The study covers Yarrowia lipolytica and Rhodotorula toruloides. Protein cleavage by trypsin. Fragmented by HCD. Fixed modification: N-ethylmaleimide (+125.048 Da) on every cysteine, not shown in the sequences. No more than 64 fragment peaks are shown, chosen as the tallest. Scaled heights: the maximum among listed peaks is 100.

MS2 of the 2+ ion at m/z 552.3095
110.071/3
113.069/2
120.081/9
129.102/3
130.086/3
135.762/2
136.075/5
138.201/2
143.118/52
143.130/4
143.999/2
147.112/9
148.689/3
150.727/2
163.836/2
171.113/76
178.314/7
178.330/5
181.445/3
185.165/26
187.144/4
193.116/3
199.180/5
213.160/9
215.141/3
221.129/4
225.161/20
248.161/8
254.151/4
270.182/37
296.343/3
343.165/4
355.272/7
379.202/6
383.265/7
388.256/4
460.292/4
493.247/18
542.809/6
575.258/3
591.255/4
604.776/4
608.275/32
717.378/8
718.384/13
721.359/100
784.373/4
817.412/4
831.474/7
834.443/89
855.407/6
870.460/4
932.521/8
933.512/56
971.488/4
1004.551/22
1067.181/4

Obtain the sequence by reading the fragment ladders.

With a charge of 2+, the precursor at m/z 552.3095 amounts to 1102.604 Da as a neutral molecule.

From a start of water plus a proton (19.018), the y ions read from the C-terminal end:
y1 147.112: +128.094 = K
y2 248.161: +101.049 = T
y3 379.202: +131.041 = M
y4 493.247: +114.045 = N
y5 608.275: +115.028 = D
y6 721.359: +113.084 = L/I
y7 834.443: +113.084 = L/I
y8 933.512: +99.069 = V
y9 1004.551: +71.039 = A
Interval from the last y ion to the full peptide (MH+): 99.06 = V

b ions in order from the N-terminus, measured from a proton (1.007):
b2 171.113: +170.106 = possibly A + V, or G + L/I (order not shown)
b3 270.182: +99.069 = V
b4 383.265: +113.083 = L/I

Assigned peptide VAVIIDNMTK, theoretical mass 1102.606 Da. The mass differences alone cannot distinguish L from I.

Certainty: 0.99
Peak annotations: 129.102 -> y(1)-18, 130.086 -> y(1)-17, 143.118 -> a(2), 147.112 -> y(1), 171.113 -> b(2), 185.165 -> int VI-28, 213.160 -> int VI, 248.161 -> y(2), 270.182 -> b(3), 343.165 -> int IDN, 355.272 -> a(4), 379.202 -> y(3), 383.265 -> b(4), 493.247 -> y(4), 591.255 -> y(5)-17, 608.275 -> y(5), 721.359 -> y(6), 817.412 -> y(7)-17, 834.443 -> y(7), 933.512 -> y(8), 1004.551 -> y(9)